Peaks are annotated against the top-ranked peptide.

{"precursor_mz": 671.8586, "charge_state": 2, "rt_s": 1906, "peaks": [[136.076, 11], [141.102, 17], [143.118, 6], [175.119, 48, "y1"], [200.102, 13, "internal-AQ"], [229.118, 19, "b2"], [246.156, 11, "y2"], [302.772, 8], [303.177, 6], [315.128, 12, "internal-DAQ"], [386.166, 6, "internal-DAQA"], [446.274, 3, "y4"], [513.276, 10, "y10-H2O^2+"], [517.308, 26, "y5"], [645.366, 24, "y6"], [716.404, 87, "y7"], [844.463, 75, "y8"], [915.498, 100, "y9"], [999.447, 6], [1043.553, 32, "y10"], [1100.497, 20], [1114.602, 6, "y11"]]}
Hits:
1. LDAQAQAQATVAR | 99%
Elemental formula: C55H95N19O20 | Theoretical neutral mass: 1341.7001 Da | Share of listed intensity explained: 86% | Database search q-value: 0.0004 | Neutral mass: 1341.703 Da | Order not fixed by the main ion series: L1-D2, T10-V11

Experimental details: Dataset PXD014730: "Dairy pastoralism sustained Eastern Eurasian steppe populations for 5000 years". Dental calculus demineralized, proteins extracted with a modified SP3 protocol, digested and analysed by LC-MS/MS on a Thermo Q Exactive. Conditions of this sample: organism: Homo sapiens (ancient); material: dental calculus; extract: demineralized, SP3 protein extraction. Cleaved with trypsin. Measurements were performed with Q Exactive as the instrument.